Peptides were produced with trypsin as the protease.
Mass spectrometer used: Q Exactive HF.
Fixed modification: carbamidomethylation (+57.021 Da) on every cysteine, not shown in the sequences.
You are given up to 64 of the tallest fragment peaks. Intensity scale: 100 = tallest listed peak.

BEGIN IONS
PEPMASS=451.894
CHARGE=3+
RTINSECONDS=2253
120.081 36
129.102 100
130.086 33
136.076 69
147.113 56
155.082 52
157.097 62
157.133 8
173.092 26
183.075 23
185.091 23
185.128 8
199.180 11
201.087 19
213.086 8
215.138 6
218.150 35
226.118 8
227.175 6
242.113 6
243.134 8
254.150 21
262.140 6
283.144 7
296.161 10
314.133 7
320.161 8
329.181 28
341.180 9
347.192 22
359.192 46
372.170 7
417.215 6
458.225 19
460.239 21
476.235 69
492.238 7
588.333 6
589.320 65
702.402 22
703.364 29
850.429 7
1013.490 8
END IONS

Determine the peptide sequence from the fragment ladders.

With a charge of 3+, the precursor at m/z 451.894 amounts to 1352.660 Da as a neutral molecule.

y-ion series, C-terminus onward, starting at 19.018 (water plus a proton):
y1 147.113: +128.095 = K
y2 262.140: +115.027 = D
y3 359.192: +97.052 = P
y4 460.239: +101.047 = T
y5 588.333: +128.094 = K
y6 703.364: +115.031 = D
y7 850.429: +147.065 = F
y8 1013.490: +163.061 = Y
Delta (MH+ - last y): 340.18 = residues left unassigned

Take a proton (1.007) as the start and read the b series from the N-terminus:
b2 185.091: +184.084 = a gap that may be P + S (this step gives no order)
b3 242.113: +57.022 = G
b4 341.180: +99.067 = V

Reading, N- to C-terminus: (184.084 Da)GVYFDKTPDK (unresolved stretches are given as masses).

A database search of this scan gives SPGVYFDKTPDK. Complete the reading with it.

The gap of 184.084 is SP, calculated 184.085.
The whole peptide comes to 1352.661 Da, against 1352.660 measured.

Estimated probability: 0.99
Assignments: 147.113 y1, 262.140 y2, 359.192 y3, 460.239 y4, 588.333 y5, 703.364 y6, 850.429 y7, 1013.490 y8, 185.091 b2, 242.113 b3, 341.180 b4, 129.102 y1-H2O, 130.086 y1-NH3, 157.097 a2, 155.082 internal-PG, 213.086 internal-PD, 254.150 internal-PGV, 314.133 internal-TPD, 320.161 internal-GVY, 417.215 internal-PGVY, 120.081 immonium F, 136.076 immonium Y
Likely also present: EALLEEAK (2+, m/z 451.75): 201.087 b2, 218.150 y2, 347.192 y3, 476.235 y4, 589.320 y5, 702.402 y6